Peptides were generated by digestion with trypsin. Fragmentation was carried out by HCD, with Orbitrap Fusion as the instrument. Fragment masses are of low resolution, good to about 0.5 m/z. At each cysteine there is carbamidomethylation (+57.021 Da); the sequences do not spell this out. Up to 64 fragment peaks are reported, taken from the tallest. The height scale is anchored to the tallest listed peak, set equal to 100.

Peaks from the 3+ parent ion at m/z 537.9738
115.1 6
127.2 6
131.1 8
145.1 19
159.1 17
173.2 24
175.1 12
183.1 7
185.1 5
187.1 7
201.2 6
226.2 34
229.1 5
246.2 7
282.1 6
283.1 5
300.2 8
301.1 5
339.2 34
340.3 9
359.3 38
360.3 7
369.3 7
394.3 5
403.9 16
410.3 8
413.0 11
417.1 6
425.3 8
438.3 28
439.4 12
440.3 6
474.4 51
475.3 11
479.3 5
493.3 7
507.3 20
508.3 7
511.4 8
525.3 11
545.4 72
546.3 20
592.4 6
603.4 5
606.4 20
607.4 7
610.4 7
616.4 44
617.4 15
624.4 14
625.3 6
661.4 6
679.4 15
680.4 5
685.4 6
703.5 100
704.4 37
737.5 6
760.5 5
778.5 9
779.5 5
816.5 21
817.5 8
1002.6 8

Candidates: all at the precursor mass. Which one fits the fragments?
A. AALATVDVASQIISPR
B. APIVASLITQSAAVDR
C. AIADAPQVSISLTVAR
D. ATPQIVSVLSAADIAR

Option D. Ion types: b and y; matched: 3 for A, 4 for B, 4 for C and 13 for D.

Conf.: 0.99
Assigned peaks:
m/z 145.1: a2
m/z 173.2: b2
m/z 175.1: y1
m/z 246.2: y2
m/z 359.3: y3
m/z 360.3: y3 iso1
m/z 474.4: y4
m/z 475.3: y4 iso1
m/z 511.4: b5
m/z 525.3: b11-H2O++
m/z 545.4: y5
m/z 546.3: y5 iso1
m/z 592.4: b6-H2O
m/z 610.4: b6
m/z 616.4: y6
m/z 617.4: y6 iso1
m/z 679.4: b7-H2O
m/z 685.4: y7-H2O
m/z 703.5: y7
m/z 704.4: y7 iso1
m/z 778.5: b8-H2O
m/z 816.5: y8
m/z 817.5: y8 iso1
m/z 1002.6: y10